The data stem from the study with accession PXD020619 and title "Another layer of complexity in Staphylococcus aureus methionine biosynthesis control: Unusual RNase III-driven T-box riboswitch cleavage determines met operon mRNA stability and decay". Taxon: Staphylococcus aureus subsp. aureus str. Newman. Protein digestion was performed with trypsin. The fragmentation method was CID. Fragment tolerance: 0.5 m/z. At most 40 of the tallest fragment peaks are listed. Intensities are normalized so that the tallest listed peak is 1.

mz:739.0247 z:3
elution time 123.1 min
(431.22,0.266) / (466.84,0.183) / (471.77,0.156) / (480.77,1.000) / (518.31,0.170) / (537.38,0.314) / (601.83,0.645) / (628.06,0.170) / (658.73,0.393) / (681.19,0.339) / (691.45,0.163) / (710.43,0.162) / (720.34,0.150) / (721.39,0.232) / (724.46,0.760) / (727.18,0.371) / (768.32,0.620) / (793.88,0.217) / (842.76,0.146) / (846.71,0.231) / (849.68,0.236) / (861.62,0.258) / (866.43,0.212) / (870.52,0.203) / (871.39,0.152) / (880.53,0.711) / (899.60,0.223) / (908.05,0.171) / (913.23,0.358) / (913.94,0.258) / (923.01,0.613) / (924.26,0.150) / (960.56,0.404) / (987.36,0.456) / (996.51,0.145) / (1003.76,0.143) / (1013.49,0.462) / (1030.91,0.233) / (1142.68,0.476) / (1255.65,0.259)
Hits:
- HTDHSILGVIENMSYFESK[Label:13C(6)15N(2)], high, 99%
Theoretical neutral mass: 2214.0507 Da
Error: +0.7 ppm
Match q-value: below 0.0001
Neutral mass: 2214.052 Da
Order not fixed by the main ion series: H1-I6, L7-G8, S18-K19
Assignments:
(431.22,0.266) "b8 2+" / (466.84,0.183) "none" / (471.77,0.156) "b9-H2O 2+" / (480.77,1.000) "b9 2+" / (518.31,0.170) "y4" / (537.38,0.314) "b10 2+" / (601.83,0.645) "b11 2+" / (628.06,0.170) "none" / (658.73,0.393) "b12 2+ or b17 3+" / (681.19,0.339) "y5" / (691.45,0.163) "b6" / (710.43,0.162) "none" / (720.34,0.150) "none" / (721.39,0.232) "none" / (724.46,0.760) "b13 2+" / (727.18,0.371) "none" / (768.32,0.620) "y6 or b14 2+" / (793.88,0.217) "none" / (842.76,0.146) "none" / (846.71,0.231) "none" / (849.68,0.236) "b15 2+" / (861.62,0.258) "b8" / (866.43,0.212) "none" / (870.52,0.203) "none" / (871.39,0.152) "none" / (880.53,0.711) "none" / (899.60,0.223) "y7" / (908.05,0.171) "none" / (913.23,0.358) "none" / (913.94,0.258) "b16-H2O 2+" / (923.01,0.613) "b16 2+" / (924.26,0.150) "none" / (960.56,0.404) "b9" / (987.36,0.456) "b17 2+" / (996.51,0.145) "y8-NH3" / (1003.76,0.143) "none" / (1013.49,0.462) "y8" / (1030.91,0.233) "none" / (1142.68,0.476) "y9" / (1255.65,0.259) "y10"